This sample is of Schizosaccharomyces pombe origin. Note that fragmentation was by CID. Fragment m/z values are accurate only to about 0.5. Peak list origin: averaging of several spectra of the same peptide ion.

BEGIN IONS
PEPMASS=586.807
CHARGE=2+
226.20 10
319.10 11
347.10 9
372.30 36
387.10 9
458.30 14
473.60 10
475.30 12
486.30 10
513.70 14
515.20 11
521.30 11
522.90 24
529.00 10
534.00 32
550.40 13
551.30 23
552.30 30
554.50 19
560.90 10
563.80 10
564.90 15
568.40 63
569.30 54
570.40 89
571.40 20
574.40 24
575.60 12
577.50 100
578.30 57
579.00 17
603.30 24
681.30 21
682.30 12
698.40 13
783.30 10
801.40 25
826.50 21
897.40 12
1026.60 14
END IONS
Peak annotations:
y3 +PQK: 372.30
y5 +PT: 570.40
y6 +Q: 698.40
y7 +Q: 826.50
y8 +A: 897.40
y9²⁺ +F: 522.90
y10²⁺ +G: 551.30
b4: 347.10
b5 +Q: 475.30
b6 +Q: 603.30
b8 +PT: 801.40
b5-NH3: 458.30
b10 or y9-H2O: 1026.60
prec-H2O²⁺: 577.50
y5 iso1: 571.40
Possible identities:
#1 AGFAQQPTPQK, probability 99%
PTMs: none; From protein: Mating-type switching protein swi10 (swi10, Q06182)